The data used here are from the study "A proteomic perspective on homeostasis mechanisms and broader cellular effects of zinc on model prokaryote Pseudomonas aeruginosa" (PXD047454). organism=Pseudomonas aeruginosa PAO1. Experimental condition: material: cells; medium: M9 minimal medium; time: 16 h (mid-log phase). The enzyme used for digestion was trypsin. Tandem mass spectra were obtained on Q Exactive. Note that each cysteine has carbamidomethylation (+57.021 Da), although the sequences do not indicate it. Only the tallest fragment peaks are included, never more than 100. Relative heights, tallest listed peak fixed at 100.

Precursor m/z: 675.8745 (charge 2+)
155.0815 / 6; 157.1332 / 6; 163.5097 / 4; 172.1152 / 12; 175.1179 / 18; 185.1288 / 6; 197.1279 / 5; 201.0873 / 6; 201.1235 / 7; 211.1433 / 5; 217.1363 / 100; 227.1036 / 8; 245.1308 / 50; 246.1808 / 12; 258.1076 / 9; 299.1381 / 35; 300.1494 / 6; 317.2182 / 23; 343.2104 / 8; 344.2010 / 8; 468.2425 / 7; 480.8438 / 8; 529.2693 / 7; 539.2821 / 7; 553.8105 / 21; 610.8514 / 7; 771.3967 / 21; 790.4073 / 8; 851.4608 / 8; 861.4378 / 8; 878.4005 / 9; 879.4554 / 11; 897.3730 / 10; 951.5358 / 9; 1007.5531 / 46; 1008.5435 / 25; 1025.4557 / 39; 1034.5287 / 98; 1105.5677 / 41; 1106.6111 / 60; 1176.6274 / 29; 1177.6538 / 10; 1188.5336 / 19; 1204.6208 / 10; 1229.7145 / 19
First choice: MLVGVNVLADAVK, carrying a sodium ion in place of a proton (+21.982 Da) at an undetermined site
Confidence in the match: fairly high
Alternatives: none
From protein: Chaperonin GroEL (groEL, P30718); Measured neutral mass: 1349.734 Da
Explained peaks: int(LA-28) at 157.1332, int(LA) at 185.1288, a2 at 217.1363, b2 at 245.1308, y2 at 246.1808, y3 at 317.2182, b3 at 344.2010, y11^2 at 553.8105, y8 at 851.4608, y10 at 1007.5531, b10 at 1034.5287, b11 at 1105.5677, y11 at 1106.6111, b12 at 1204.6208